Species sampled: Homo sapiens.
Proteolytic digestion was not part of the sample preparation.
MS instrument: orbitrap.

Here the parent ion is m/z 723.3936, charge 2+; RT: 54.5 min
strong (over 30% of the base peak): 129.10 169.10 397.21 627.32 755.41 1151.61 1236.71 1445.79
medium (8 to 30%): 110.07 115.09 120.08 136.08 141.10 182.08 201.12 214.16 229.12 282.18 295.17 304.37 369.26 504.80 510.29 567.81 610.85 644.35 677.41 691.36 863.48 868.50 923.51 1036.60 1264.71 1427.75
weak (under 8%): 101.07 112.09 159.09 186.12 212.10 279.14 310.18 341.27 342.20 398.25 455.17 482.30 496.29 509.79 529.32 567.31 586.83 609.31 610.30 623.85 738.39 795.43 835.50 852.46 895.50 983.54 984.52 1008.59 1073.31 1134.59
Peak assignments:
182.08	y1 +Y
295.17	y2 +L
691.36	y6
398.25	b3 +QIR
627.32	b6 +GGD
755.41	b7 +K
852.46	b8 +P
923.51	b9 +A
1036.60	b10 +L
1151.61	b11 +D
1264.71	b12 +L
609.31	b6-H2O
610.30	b6-NH3
738.39	b7-NH3
509.79	b10-H2O(2+)
510.29	b10-NH3(2+)
1134.59	b11-NH3
567.31	b11-H2O(2+)
567.81	b11-NH3(2+)
623.85	b12-H2O(2+)
101.07	a1
214.16	a2
1236.71	a12
141.10	internal-PA-CO
169.10	internal-PA
201.12	internal-LD-CO
229.12	internal-LD
282.18	internal-PAL
342.20	internal-LDL
397.21	internal-PALD
112.09	imm R-NH3
136.08	imm Y
Rank 1: QIRGGDKPALDLY, probability 99%
Modified residues: none
Elemental formula: C64H104N18O20
Precursor error: +3.6 ppm